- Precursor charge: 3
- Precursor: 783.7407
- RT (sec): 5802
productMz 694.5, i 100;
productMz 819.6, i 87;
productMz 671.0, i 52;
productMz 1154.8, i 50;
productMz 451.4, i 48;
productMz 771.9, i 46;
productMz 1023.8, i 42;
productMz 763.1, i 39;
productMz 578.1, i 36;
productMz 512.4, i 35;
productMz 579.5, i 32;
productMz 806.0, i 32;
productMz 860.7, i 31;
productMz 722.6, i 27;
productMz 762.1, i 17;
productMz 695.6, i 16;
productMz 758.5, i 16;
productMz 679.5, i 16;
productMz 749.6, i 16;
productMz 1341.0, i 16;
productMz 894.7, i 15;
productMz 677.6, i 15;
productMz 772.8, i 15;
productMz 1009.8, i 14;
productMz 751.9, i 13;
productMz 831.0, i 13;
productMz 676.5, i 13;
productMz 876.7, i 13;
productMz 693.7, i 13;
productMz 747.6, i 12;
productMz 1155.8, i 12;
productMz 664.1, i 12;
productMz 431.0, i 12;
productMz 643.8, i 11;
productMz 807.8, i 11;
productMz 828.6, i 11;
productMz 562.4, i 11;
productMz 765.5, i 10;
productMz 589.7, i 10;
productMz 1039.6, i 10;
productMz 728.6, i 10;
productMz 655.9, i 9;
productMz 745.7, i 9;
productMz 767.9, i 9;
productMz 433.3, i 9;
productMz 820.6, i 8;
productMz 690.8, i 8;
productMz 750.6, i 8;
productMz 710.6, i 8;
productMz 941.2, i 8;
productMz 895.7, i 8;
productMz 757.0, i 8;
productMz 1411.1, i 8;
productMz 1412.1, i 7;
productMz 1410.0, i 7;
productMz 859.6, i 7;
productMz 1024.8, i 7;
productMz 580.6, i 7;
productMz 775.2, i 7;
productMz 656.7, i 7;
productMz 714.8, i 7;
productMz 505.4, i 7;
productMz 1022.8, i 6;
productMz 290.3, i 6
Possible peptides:
  [+304.2071]-QQGELYMWDSIDQK[+304.2071] - 99%
Mods: a TMTpro tag on the N-terminus and a TMTpro tag on K14
Chemical formula: C92[13C]14H163N21[15N]4O32S
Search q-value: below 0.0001
Protein: 1-phosphatidylinositol 4,5-bisphosphate phosphodiesterase gamma-2 (PLCG2, P16885)
Location: 477-490
Species: Homo sapiens
Observed mass: 2348.200 Da
Explained peaks:
694.5  y3
819.6  b11-H2O(2+)
671.0  b8(2+)
1154.8  b7
451.4  y1
771.9  b10(2+)
1023.8  b6
763.1  b10-H2O(2+)
578.1  b7(2+)
512.4  b6(2+)
579.5  y2
860.7  b5
695.6  y3 13C
1341.0  b8
894.7  y5
677.6  y3-NH3
1009.8  y6
876.7  y5-H2O
747.6  b4
1155.8  b7 13C
664.1  y8(2+)
807.8  y4
828.6  b11(2+)
562.4  y2-NH3
589.7  y7-H2O(2+)
728.6  b9(2+)
745.7  y9(2+)
433.3  b1 or y1-H2O
941.2  b13-H2O(2+)
895.7  y5 13C
1024.8  b6 13C
580.6  y2 13C
505.4  y6(2+)
290.3  y2(2+)

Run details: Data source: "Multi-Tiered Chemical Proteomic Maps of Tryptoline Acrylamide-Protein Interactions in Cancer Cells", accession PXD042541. Taxon: Homo sapiens. Recorded for this sample: strain: Ramos; material: cells. Digest: trypsin. Fragmentation mode: CID. Fragments were measured at unit resolution, so match them within 0.5 m/z.